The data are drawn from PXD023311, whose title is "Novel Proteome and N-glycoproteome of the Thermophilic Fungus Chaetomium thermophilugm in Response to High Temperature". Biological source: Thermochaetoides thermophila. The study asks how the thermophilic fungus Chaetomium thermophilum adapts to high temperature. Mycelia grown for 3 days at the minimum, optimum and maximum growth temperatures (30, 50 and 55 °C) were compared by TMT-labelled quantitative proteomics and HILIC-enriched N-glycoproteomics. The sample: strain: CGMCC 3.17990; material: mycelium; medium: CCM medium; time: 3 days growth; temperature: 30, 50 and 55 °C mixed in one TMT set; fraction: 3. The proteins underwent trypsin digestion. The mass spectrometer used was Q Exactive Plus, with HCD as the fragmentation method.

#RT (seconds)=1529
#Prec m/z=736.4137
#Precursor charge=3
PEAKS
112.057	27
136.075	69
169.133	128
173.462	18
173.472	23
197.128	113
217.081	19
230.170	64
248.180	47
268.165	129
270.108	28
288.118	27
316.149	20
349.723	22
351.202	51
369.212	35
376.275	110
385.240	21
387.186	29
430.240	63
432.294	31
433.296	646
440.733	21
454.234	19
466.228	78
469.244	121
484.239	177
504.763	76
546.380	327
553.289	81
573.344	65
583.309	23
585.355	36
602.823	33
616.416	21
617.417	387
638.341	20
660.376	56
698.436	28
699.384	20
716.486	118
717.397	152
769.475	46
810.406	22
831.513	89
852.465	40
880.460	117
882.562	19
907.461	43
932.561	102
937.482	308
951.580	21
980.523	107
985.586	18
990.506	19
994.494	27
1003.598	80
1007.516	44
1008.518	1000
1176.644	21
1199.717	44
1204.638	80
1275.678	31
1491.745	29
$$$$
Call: [+229.1629]-ETLSGYGAPVATDVALGK[+229.1629] (confidence 99%)
Calculated monoisotopic mass: 2206.2251 Da
Error: -2.6 ppm
Intensity explained: 82%
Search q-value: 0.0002
Source protein: Uncharacterized protein (CTHT_0057340, G0SCI4)
Position in protein: 260-277
Stretches of unproven order: E1-L3, P9-V10
Fragment matches: 1008.518 is b8 | 433.296 is y2 | 617.417 is y4 | 546.380 is y3 | 937.482 is b7 | 484.239 is int PVATD | 717.397 is b5 | 268.165 is int APV | 169.133 is int PV-CO | 716.486 is y5 | 880.460 is b6 | 197.128 is int PV | 376.275 is y1 | 980.523 is a8 | 932.561 is y7 | 831.513 is y6 | 1204.638 is b10 | 1003.598 is y8 | 136.075 is Imm-Y | 573.344 is b3 | 230.170 is tag ion | 660.376 is b4 | 1199.717 is y10 | 852.465 is a6 | 369.212 is int PVAT | 1275.678 is b11 | 387.186 is int VATD | 1491.745 is b13 | 270.108 is int ATD-H2O | 288.118 is int ATD | 583.309 is int PVATDV | 1176.644 is a10 | 699.384 is b5-H2O | 316.149 is int TDV | 217.081 is int TD | 990.506 is b8-H2O | 985.586 is y8-H2O